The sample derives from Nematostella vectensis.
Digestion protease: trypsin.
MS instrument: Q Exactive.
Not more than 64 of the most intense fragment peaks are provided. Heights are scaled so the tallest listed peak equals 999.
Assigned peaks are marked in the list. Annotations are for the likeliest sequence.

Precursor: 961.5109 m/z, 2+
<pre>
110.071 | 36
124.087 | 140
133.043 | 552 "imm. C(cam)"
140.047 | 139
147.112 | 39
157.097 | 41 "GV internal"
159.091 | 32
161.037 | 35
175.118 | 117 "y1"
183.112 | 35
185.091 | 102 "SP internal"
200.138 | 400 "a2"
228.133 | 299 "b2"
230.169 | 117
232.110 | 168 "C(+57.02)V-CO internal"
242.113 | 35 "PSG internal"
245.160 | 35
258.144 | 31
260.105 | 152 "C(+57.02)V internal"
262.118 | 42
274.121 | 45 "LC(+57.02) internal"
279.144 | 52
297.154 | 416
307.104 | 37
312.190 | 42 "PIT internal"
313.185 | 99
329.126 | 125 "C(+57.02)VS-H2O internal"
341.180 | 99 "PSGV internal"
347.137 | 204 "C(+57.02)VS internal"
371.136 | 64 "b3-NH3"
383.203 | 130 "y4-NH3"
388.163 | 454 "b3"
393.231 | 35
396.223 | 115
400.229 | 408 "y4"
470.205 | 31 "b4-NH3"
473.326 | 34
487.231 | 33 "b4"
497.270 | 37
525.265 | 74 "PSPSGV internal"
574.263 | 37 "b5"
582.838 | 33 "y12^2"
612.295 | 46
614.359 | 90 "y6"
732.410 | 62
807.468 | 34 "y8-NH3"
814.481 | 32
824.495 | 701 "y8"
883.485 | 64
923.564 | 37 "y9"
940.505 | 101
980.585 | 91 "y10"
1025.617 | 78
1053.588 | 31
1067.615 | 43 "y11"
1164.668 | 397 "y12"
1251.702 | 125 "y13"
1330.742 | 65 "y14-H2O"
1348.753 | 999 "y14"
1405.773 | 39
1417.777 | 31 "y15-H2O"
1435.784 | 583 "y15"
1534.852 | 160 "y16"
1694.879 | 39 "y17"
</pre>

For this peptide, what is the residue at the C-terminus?
R, that is, arginine.

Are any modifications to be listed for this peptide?
Yes, the peptide carries carbamidomethylation on C3.

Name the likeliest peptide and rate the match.
NLC(+57.02)VSPSPSGVPITLPGAR, 99%

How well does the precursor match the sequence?
Referenced to the computed m/z of 961.5118, the error is -1.0 ppm.

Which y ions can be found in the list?
y1, y4, y6, y8, y9, y10, y11, y12, y13, y14, y15, y16 and y17.